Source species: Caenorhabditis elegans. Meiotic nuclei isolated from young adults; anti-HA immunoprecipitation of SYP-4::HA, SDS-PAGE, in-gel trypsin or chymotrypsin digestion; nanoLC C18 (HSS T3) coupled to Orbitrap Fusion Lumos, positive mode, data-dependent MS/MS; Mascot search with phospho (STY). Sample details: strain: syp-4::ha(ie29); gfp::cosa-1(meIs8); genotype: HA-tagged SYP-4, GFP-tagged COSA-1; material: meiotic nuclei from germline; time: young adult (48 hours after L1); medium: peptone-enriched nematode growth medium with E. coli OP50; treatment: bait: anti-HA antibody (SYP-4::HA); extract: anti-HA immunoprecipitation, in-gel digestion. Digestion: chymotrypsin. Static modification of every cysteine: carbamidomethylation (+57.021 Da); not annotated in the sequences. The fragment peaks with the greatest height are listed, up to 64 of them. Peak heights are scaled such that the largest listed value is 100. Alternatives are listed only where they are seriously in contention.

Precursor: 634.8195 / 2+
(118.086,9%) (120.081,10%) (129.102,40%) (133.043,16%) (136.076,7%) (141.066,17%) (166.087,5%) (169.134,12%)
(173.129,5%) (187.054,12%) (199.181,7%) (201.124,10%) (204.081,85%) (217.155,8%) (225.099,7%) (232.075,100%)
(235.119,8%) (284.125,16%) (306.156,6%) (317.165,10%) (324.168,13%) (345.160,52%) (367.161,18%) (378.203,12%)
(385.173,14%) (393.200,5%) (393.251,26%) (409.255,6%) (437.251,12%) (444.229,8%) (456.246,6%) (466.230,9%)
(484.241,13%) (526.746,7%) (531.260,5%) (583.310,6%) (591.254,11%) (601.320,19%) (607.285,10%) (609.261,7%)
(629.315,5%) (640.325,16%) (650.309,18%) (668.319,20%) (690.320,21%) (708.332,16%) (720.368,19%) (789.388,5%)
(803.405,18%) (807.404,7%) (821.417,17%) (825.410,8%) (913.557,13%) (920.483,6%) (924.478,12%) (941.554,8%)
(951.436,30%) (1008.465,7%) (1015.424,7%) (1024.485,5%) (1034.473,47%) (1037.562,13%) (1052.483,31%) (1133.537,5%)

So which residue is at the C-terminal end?
That is valine (V).

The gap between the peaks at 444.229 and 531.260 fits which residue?
The residue mass of serine (S) is 87.032, which matches the gap of 87.031.

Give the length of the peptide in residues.
Peptide length = 12 residues.

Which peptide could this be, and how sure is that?
CAIVSHPADTVV - 0.99

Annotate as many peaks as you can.
y1 118.09, a1 133.04, int(TV-CO) 173.13, int(TV) 201.12, a2 204.08, y2 217.16, int(SH) 225.10, b2 232.08, int(HP) 235.12, int(PAD) 284.13, int(HPA) 306.16, a3 317.17, int(VSH) 324.17, b3 345.16, int(PADT) 385.17, int(IVSH) 437.25, b4 444.23, int(PADTV) 484.24, b10 2+ 526.75, b5 531.26, y6-H2O 583.31, y6 601.32, a6 640.33, b6-H2O 650.31, b6 668.32, y7-H2O 720.37, y8-H2O 807.40, y8 825.41, y9 924.48, b9 951.44, a10 1024.49, b10-H2O 1034.47, y10 1037.56, b10 1052.48, b11-H2O 1133.54

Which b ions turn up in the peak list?
b2, b3, b4, b5, b6, b9 and b10.

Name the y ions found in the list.
y1, y2, y6, y8, y9 and y10.

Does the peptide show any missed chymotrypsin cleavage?
None.